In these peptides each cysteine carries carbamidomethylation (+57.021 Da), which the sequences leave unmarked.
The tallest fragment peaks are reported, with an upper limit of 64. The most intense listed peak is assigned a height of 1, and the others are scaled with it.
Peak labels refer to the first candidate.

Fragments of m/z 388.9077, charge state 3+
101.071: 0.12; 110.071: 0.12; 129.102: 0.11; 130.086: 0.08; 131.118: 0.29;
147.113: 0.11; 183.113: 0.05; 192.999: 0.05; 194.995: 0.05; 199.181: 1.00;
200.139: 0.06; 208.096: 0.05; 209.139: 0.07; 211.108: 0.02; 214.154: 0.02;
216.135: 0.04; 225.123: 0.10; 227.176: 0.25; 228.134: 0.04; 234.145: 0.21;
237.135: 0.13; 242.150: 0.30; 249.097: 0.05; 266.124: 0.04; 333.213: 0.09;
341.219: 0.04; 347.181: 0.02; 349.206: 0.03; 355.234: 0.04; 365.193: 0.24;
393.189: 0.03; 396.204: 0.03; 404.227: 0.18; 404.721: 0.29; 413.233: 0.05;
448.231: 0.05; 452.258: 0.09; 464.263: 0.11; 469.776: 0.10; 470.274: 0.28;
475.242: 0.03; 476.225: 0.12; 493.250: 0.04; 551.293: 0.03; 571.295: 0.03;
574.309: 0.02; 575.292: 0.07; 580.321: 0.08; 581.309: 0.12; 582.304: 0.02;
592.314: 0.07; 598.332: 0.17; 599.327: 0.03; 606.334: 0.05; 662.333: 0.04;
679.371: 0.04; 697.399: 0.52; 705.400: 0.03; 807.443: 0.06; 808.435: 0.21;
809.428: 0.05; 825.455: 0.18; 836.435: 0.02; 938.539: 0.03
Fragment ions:
  101.071 imm. Q
  110.071 imm. H
  129.102 y1-18
  130.086 y1-17
  147.113 y1
  199.181 a2
  200.139 internal QV-28
  209.139 internal HV-28
  214.154 internal LQ-28
  216.135 y2-18
  227.176 b2
  228.134 internal QV
  234.145 y2
  237.135 internal HV
  242.150 internal LQ
  266.124 internal QH
  333.213 y3
  341.219 internal LQV
  349.206 y6^2
  355.234 internal LLQ
  365.193 internal VQH
  404.227 y7-18^2
  404.721 y7-17^2
  413.233 y7^2
  452.258 y4-18
  464.263 internal VQHV
  469.776 y8^2
  470.274 y4
  493.250 internal QVQH
  580.321 y5-18
  581.309 y5-17
  598.332 y5
  697.399 y6
  807.443 y7-18
  808.435 y7-17
  825.455 y7
  938.539 y8
Peptide: LLLQVQHVSK
Estimated confidence: leaning, 75%
Other candidates: LILQVQHVSK, doubtful, 25%

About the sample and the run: Digestion protease: trypsin. These are HCD spectra acquired on Q Exactive.